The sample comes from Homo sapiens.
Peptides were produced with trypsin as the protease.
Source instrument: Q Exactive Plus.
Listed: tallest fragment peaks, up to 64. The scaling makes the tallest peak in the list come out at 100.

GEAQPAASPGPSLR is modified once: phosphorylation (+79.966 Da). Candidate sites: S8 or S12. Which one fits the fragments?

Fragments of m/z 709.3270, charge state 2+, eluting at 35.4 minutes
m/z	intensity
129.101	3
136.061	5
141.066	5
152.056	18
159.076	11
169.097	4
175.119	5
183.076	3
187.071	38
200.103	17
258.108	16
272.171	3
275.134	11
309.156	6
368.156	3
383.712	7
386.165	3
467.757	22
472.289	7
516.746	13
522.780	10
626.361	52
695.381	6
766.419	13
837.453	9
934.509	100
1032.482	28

Looking at y(4) at 472.289 and y(6) at 626.361, the match is with S8, not with S12. The modification is on S8: GEAQPAAS[+79.9663]PGPSLR.

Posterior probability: 99%
Identified fragments:
934.509,y(10)-H3PO4
626.361,y(6)
187.071,b(2)
1032.482,y(10)
467.757,y(10)-H3PO4++
200.103,int. AQ
258.108,b(3)
516.746,y(10)++
766.419,y(8)-H3PO4
159.076,a(2)
837.453,y(9)-H3PO4
383.712,y(8)-H3PO4++
472.289,y(4)
695.381,y(7)-H3PO4
175.119,y(1)
169.097,int. PA
368.156,b(4)-H2O
386.165,b(4)